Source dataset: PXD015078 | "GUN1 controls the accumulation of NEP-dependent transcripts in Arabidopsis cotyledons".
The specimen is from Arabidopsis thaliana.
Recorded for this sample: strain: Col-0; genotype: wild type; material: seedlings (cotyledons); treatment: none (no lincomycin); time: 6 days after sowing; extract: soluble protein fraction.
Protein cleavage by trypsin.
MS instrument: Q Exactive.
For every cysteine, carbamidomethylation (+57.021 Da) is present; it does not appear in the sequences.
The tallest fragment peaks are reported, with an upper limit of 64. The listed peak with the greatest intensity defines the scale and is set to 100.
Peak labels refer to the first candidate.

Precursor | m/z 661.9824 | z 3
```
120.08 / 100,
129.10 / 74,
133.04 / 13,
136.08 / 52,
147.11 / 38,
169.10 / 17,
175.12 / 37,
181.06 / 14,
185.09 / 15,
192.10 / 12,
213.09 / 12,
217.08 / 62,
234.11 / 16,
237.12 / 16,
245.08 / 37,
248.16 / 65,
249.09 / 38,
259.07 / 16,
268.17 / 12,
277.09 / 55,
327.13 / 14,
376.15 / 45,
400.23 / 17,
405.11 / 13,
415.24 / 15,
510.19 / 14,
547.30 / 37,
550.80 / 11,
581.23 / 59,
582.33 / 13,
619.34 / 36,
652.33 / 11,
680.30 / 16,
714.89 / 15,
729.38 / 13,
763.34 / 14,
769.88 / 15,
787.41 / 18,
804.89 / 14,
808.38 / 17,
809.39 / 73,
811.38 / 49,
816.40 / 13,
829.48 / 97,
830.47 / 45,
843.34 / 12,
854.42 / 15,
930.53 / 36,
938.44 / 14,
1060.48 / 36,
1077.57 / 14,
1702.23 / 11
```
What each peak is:
m/z 120.08: imm F
m/z 129.10: y1-H2O
m/z 147.11: y1
m/z 213.09: b2-CH4SO
m/z 217.08: internal TD
m/z 237.12: y4-H2O++
m/z 245.08: internal DE
m/z 248.16: y2
m/z 249.09: a2
m/z 259.07: b2-H2O
m/z 277.09: b2
m/z 376.15: b3
m/z 415.24: y7++
m/z 582.33: internal PIKQD
m/z 619.34: y5
m/z 652.33: y11-H2O++
m/z 804.89: y14++
m/z 811.38: b14++
m/z 829.48: y7
m/z 843.34: b8-CH4SO
m/z 854.42: y15++
m/z 930.53: y8
Likeliest peptide: M(ox)EVATDEDFTPIKQDTK, almost certain
Modified residues: oxidation on M1; Formula: C84H134N20O33S; Theoretical neutral mass: 1982.9143 Da; Intensity explained: 56%; Cleavages seen: 8 of 16; Neutral mass: 1982.925 Da; Order not shown by the fragments: M1-E2, A4-F9, P11-I12, K13-Q14